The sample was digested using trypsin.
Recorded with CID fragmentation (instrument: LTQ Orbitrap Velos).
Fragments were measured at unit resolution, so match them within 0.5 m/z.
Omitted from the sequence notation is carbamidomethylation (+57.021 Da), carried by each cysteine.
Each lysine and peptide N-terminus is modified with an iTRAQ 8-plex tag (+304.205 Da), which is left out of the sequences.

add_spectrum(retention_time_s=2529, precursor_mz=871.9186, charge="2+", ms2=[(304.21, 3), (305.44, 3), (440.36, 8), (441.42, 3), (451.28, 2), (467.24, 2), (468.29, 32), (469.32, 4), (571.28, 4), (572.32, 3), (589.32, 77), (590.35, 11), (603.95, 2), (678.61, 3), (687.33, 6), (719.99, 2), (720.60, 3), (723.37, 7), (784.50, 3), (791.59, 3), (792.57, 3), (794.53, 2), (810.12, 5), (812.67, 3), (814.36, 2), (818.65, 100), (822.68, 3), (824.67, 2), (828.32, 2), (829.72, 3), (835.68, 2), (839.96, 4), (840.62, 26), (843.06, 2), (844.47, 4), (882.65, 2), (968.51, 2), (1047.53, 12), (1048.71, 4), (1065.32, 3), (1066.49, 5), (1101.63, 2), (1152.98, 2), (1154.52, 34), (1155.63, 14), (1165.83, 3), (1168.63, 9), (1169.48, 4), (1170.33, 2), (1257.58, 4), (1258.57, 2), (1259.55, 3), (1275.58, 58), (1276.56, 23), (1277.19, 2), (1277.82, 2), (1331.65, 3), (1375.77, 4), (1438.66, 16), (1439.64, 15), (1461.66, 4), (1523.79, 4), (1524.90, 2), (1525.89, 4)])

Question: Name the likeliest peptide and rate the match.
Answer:
#1 YPLNCSDPTSER [confident, 99%]

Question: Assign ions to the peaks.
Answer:
304.21: y2 +ER
589.32: y5 +PTS
1275.58: y11
468.29: b1 +Y
792.57: b4 +PLN
1154.52: b7 +CSD
571.28: y5-H2O
687.33: y6-NH3
1047.53: y9-H2O
1257.58: y11-H2O
440.36: a1
469.32: b1 iso1
590.35: y5 iso1
1048.71: y9-H2O iso1
1155.63: b7 iso1
1276.56: y11 iso1

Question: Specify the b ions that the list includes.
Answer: b1, b4 and b7.